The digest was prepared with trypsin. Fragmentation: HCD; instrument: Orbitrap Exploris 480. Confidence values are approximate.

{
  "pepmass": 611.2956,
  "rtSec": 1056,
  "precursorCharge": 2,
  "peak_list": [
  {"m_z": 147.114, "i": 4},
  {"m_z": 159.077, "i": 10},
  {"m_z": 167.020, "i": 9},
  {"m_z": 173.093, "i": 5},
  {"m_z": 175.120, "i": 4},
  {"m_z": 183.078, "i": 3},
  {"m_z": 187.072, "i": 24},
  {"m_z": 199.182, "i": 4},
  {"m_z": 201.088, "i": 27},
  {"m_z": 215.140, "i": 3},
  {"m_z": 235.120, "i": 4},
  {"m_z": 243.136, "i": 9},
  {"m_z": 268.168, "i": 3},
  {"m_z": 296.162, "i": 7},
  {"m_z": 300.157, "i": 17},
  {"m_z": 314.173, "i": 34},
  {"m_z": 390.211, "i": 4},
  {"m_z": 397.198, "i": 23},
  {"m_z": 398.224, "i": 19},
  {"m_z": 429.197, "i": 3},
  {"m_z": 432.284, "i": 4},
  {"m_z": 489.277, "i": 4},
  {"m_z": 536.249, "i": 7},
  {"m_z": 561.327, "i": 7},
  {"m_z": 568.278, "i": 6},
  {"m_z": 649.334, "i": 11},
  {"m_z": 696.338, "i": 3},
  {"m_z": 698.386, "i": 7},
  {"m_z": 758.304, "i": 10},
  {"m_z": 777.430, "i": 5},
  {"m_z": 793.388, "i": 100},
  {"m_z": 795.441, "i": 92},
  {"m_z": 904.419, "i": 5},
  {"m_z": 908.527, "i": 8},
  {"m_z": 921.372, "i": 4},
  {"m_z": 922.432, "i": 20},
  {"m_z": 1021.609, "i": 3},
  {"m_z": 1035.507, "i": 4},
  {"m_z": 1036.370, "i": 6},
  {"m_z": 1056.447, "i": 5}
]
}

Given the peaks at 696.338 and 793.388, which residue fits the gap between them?
Gap: 97.050 | Match: proline (P) | Residue mass: 97.053

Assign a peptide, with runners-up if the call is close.
DALEPQTYER [0.99]

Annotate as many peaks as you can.
175.120 y_1; 568.278 y_4; 696.338 y_5; 793.388 y_6; 397.198 y_6 2+; 922.432 y_7; 187.072 b_2; 300.157 b_3; 429.197 b_4; 904.419 y_7-H2O; 159.077 a_2; 215.140 int. LE-CO; 243.136 int. LE
Likely also present: EALIPHETALK (2+, m/z 611.34): 147.114 y_1; 201.088 b_2; 314.173 b_3; 432.284 y_4; 561.327 y_5; 698.386 y_6; 795.441 y_7; 908.527 y_8; 1021.609 y_9